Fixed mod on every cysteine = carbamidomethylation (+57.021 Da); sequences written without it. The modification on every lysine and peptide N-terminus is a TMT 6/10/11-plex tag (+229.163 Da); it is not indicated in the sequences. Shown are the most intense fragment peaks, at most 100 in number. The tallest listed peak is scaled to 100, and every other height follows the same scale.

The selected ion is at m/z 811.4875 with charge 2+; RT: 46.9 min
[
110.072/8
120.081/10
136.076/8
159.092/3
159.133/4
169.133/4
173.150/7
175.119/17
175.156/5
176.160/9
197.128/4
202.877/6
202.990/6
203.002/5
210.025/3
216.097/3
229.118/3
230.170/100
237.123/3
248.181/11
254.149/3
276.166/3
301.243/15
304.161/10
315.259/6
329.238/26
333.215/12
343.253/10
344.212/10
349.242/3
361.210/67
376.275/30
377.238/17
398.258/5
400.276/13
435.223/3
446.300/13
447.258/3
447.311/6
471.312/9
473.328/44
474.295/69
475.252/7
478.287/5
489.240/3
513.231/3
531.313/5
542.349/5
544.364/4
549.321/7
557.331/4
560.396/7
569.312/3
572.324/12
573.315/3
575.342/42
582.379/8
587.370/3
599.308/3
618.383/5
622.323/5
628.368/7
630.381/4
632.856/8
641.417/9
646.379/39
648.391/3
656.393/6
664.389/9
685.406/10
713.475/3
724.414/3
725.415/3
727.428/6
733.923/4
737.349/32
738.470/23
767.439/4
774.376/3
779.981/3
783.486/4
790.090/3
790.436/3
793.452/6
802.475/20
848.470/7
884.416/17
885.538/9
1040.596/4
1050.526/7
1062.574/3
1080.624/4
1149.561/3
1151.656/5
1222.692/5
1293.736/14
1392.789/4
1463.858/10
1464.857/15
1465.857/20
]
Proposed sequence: VAAANALAELAK with a sodium ion in place of a proton (+21.982 Da); the site is not settled
Confidence: 90%
Precursor neutral mass: 1620.960 Da
Explained peaks: 230.170 [intact tag], 301.243 [a1], 329.238 [b1], 376.275 [y1], 400.276 [b2], 447.311 [y2], 471.312 [b3], 542.349 [b4], 560.396 [y3], 656.393 [b5], 727.428 [b6], 802.475 [precursor-H2O^2], 1062.574 [b9], 1080.624 [y8], 1151.656 [y9], 1222.692 [y10], 1293.736 [y11]

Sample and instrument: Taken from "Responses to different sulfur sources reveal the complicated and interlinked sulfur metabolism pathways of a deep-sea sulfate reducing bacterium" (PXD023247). Origin (species): Oceanidesulfovibrio marinus. Recorded for this sample: run type: fraction series; strain: CS1; material: cells. Proteins were subjected to digestion with trypsin. Instrument = Q Exactive Plus; fragmentation = HCD.